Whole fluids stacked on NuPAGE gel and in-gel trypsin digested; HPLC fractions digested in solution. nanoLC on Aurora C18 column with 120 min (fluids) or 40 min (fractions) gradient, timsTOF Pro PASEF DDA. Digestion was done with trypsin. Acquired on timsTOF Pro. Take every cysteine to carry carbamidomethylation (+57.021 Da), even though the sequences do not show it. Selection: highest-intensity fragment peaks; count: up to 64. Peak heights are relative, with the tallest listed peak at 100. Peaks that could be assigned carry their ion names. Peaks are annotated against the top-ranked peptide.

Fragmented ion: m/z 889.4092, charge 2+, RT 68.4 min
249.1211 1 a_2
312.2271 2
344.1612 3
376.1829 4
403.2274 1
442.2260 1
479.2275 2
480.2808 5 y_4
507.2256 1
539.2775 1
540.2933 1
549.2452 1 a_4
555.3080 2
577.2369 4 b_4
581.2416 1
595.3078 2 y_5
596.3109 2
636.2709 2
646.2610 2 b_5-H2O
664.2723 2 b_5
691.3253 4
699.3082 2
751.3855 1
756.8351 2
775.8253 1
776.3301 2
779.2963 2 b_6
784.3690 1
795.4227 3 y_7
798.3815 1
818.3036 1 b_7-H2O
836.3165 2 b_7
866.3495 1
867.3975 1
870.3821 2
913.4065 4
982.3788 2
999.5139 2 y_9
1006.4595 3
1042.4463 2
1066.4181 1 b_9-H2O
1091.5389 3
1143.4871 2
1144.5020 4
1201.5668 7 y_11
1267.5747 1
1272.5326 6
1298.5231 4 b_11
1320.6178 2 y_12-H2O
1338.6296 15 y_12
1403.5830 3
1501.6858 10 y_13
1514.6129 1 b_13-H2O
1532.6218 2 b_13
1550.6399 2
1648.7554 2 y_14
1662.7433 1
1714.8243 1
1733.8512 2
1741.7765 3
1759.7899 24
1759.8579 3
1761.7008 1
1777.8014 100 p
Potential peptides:
1) EFYHSDGFTVDFSVK 99%
PTMs: none
Calculated monoisotopic mass: 1776.7995 Da
Mass error: +2.4 ppm
Bonds covered: 11 of 14
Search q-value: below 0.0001
Measured neutral mass: 1776.804 Da
Likely co-fragmented peptide: VEFMETEDVCSFASK/2 at m/z 889.88, with 376.18 b_3; 507.23 b_4; 539.28 y_5; 636.27 b_5; 699.31 y_6; 798.38 y_7; 913.41 y_8; 1042.45 y_9; 1143.49 y_10; 1272.53 y_11; 1403.58 y_12; 1550.64 y_13